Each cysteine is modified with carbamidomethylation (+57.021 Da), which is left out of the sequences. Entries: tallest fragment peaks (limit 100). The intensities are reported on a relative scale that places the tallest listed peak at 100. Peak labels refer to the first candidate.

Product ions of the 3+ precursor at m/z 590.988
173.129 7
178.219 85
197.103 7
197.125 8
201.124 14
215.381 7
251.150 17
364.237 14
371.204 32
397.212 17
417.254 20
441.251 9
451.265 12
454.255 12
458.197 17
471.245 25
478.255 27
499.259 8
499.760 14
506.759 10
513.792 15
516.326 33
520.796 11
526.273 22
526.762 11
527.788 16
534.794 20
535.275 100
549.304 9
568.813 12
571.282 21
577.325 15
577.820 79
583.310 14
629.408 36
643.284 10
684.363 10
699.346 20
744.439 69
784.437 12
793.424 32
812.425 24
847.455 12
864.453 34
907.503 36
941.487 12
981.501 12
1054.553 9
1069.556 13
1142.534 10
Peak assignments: 251.150 -> b2, 364.237 -> b3, 397.212 -> b7++, 417.254 -> y2, 451.265 -> b4, 454.255 -> y6++, 516.326 -> y3, 629.408 -> y4, 744.439 -> y5, 793.424 -> b7, 864.453 -> b8, 907.503 -> y6, 1142.534 -> b10
Best candidate: LHLSLNDAYDLVK[+114.0429]R
Estimated probability: 99%
Molecular formula: C78H127N23O24; Matched intensity: 31%; Bonds covered: 9 of 13; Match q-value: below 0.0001; Protein match: Dual specificity protein phosphatase 9 (DUSP9, Q99956); Residues: 309-322; Species: Homo sapiens; Neutral mass: 1769.942 Da; Stretches of unproven order: L1-H2, L5-D7, K13-R14

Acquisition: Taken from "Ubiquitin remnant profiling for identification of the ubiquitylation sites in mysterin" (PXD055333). Species of origin: Homo sapiens. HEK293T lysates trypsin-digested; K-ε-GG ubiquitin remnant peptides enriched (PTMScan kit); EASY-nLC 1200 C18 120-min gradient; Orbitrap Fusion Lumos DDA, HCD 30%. Sample details: strain: HEK293T; material: cells; genotype: mysterin wild type overexpression; extract: K-ε-GG ubiquitin remnant peptide enrichment. Peptides were produced with trypsin as the protease. The peptide ions were fragmented by HCD; the mass spectrometer was Orbitrap Fusion Lumos.